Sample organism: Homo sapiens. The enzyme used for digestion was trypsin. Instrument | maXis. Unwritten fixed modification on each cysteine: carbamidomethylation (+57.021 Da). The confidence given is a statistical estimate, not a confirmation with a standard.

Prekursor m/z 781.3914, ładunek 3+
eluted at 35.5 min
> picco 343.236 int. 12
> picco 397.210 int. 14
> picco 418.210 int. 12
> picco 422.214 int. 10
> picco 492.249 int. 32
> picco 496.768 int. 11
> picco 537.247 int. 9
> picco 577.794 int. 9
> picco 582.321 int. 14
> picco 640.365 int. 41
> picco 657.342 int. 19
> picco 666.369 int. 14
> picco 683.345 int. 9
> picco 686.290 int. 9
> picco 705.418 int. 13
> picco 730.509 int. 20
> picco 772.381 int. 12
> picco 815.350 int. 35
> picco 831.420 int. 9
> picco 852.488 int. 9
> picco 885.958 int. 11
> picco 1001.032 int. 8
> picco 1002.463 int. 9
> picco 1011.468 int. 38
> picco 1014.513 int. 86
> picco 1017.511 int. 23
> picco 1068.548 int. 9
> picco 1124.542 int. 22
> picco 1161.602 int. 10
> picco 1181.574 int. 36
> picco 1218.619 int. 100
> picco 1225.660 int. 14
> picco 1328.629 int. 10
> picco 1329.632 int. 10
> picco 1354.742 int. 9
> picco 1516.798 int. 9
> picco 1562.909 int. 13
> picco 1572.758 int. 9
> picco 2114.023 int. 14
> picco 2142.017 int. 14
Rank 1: LNDGHFMPVLGFGT(-h2o)YAPAEVPK (35%)
Precursor neutral mass: 2341.152 Da
Marked peaks: [(1218.619, "y12"), (1014.513, "y10"), (640.365, "y6"), (1011.468, "b9"), (1181.574, "b11"), (815.350, "b7"), (1124.542, "b10"), (657.342, "y13-H2O(2+)"), (397.210, "internal PAEV"), (343.236, "y3"), (1161.602, "y11"), (1329.632, "b12 13C"), (1328.629, "b12"), (537.247, "b5")]